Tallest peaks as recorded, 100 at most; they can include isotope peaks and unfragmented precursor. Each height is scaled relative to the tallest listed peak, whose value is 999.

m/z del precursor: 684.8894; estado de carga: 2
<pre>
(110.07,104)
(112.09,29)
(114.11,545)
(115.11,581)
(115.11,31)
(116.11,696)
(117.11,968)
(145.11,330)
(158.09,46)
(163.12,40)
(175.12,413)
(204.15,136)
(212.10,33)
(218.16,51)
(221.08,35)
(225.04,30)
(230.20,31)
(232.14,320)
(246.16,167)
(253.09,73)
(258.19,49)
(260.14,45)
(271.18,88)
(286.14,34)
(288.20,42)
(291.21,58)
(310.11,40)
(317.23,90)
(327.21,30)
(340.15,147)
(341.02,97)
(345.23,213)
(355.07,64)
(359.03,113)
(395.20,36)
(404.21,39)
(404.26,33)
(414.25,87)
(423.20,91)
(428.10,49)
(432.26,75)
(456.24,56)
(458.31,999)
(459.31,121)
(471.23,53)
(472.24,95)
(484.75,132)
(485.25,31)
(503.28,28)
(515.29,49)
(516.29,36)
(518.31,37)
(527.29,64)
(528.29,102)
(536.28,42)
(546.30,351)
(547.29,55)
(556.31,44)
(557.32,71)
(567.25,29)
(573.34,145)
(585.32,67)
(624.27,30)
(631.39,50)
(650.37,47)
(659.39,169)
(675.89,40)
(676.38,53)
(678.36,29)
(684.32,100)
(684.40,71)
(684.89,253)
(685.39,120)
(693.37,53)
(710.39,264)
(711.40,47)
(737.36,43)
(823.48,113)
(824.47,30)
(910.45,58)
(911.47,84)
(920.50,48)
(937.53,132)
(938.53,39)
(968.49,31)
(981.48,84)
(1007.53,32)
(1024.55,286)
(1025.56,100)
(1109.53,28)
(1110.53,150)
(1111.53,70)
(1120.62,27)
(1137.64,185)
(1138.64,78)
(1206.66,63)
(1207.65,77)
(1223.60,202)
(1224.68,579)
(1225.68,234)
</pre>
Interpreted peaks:
ion	m/z
y1	175.12
y2	288.20
y4	458.31
y5	573.34
y6	710.39
y7	823.48
y9	1024.55
y10	1137.64
b1	232.14
b2	345.23
b3	432.26
b4	546.30
b5	659.39
b7	911.47
b7^2+	456.24
b8	968.49
b8^2+	484.75
y1-NH3	158.09
y2-NH3	271.18
y5-NH3	556.31
y6-NH3	693.37
y8-NH3	920.50
y9-NH3	1007.53
y10-NH3	1120.62
b2-H2O	327.21
b3-H2O	414.25
b4-H2O	528.29
a1	204.15
a2	317.23
a3	404.26
a4	518.31
a5	631.39
p-H2O^2+	675.89
p-NH3^2+	676.38
p^2+	684.89
internal HD	253.09
internal DGI	286.14
internal HDG	310.11
internal IHDG	423.20
H immonium	110.07
R-NH3 immonium	112.09
cleaved tag	145.11
reporter ion	114.11
reporter ion	115.11
reporter ion	115.11
reporter ion	116.11
reporter ion	117.11
y4 isotope	459.31
b8^2+ isotope	485.25
p^2+ isotope	685.39
y6 isotope	711.40
y9 isotope	1025.56
y10 isotope	1138.64
Peptide call: [iTRAQ4plex]-SLSNIHDGIIR (prob. 99%)
Mods: an iTRAQ 4-plex tag on the N-terminus | Formula: C56[13C]3H101N18[15N]O18 | Calculated mass: 1367.7643 Da | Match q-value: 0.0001 | Protein's organism: Mus musculus | Neutral mass: 1367.764 Da | Order not shown by the fragments: none

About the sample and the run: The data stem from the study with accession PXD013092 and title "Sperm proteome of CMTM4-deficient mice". Sample: Mus musculus. The proteins were cleaved with trypsin. The instrument was Q Exactive.